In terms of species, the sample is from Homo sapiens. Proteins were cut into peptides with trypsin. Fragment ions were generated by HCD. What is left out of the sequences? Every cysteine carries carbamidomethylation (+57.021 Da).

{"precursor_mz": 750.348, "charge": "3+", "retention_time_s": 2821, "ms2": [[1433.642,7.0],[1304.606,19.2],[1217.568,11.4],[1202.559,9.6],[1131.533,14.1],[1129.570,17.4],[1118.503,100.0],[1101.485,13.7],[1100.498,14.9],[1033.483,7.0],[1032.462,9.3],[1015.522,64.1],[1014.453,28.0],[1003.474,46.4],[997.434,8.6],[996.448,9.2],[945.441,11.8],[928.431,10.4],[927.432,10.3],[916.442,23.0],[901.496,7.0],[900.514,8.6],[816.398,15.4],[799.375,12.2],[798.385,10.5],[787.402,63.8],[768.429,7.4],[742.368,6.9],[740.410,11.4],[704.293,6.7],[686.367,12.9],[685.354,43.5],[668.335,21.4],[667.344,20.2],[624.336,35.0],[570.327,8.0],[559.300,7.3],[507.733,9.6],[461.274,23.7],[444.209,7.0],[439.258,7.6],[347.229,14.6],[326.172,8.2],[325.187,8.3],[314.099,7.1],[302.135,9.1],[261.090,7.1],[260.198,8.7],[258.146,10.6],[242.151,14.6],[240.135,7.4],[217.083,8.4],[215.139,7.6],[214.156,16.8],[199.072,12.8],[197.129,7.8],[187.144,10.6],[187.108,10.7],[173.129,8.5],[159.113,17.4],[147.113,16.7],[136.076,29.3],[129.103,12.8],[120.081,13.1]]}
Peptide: QITLNDMESVDSEYYNSLK
Assignment confidence: confident, 99%
Theoretical neutral mass: 2248.0205 Da | Cleavages seen: 15 of 18 | Protein's organism: Homo sapiens | Measured neutral mass: 2248.022 Da | Residues whose order the peaks leave open: Q1-I2, T3-N5
Ions assigned: y1-H2O 129.103; immonium Y 136.076; y1 147.113; int SV-CO 159.113; int SV 187.108; int IT-CO 187.144; int IT-H2O 197.129; int ES-H2O 199.072; a2 214.156; int IT 215.139; int ES 217.083; b2 242.151; y2 260.198; int ME 261.090; int SVD 302.135; b3-H2O 325.187; b3-NH3 326.172; y3 347.229; b4-NH3 439.258; int TLND 444.209; y4 461.274; b5 570.327; y5 624.336; b6-H2O 667.344; b6 685.354; y6 787.402; b7-H2O 798.385; b7-NH3 799.375; b7 816.398; y7 916.442; b8-H2O 927.432; b8-H2O iso1 928.431; b8 945.441; y8 1003.474; b9-H2O 1014.453; b9 1032.462; y9-H2O 1100.498; y9-NH3 1101.485; y9 1118.503; b10 1131.533; y10 1217.568; y11 1304.606; y12 1433.642